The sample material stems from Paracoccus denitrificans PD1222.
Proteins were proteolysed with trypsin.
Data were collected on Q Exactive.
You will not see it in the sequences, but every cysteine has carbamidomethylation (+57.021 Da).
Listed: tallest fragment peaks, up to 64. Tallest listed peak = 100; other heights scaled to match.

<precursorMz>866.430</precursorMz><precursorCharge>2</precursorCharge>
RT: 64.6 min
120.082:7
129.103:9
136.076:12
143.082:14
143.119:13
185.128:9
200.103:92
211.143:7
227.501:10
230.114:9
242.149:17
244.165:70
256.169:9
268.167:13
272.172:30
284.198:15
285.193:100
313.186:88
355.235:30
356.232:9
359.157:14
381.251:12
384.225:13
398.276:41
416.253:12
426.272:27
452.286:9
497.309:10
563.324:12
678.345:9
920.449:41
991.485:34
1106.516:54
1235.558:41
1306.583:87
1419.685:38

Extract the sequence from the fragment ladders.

The precursor ion (m/z 866.430, charge 2+) has a neutral mass of 1730.845 Da.

y-ion ladder, read starting at the C-terminus, from H2O plus a proton (19.018):
y2 244.165: +225.147 = a gap (could be K + P, in either order)
y4 416.253: +172.088 = a gap (could be A + T, in either order)
y5 563.324: +147.071 = F
y6 678.345: +115.021 = D
y? 920.449: +242.104 = a gap (could be N + Q, in either order)
y? 991.485: +71.036 = A
y? 1106.516: +115.031 = D
y? 1235.558: +129.042 = E
y? 1306.583: +71.025 = A
y? 1419.685: +113.102 = L/I
MH+ exceeds the last y ion by 312.17, corresponding to unidentified residues

b ladder (N-terminus first), start = proton (1.007):
b2 143.082: +142.075 = perhaps A + A
b3 200.103: +57.021 = G
b4 313.186: +113.083 = L/I
b5 426.272: +113.086 = L/I
b6 497.309: +71.037 = A

Combined: {142.075}GLLAEDA{242.104}DF{172.088}{225.147}. These steps give only the mass of each gap. L is written for L/I.

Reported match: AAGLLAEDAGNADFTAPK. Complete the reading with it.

142.075 Da is AA, whose residues add up to 142.074.
242.104 Da is GNA, whose residues add up to 242.102.
172.088 Da is TA, whose residues add up to 172.085.
225.147 Da is PK, whose residues add up to 225.148.
The whole peptide comes to 1730.848 Da, against 1730.845 measured.

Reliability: firm, 99%
Annotation:
- 285.193: a4
- 200.103: b3
- 313.186: b4
- 1306.583: y13
- 244.165: y2
- 1106.516: y11
- 398.276: a5
- 1235.558: y12
- 920.449: y9
- 1419.685: y14
- 991.485: y10
- 355.235: int AGLL
- 426.272: b5
- 242.149: int AGL
- 284.198: int GLL
- 143.082: b2
- 563.324: y5
- 416.253: y4
- 497.309: b6
- 129.103: y1-H2O
- 185.128: int LA
- 678.345: y6
- 120.082: imm F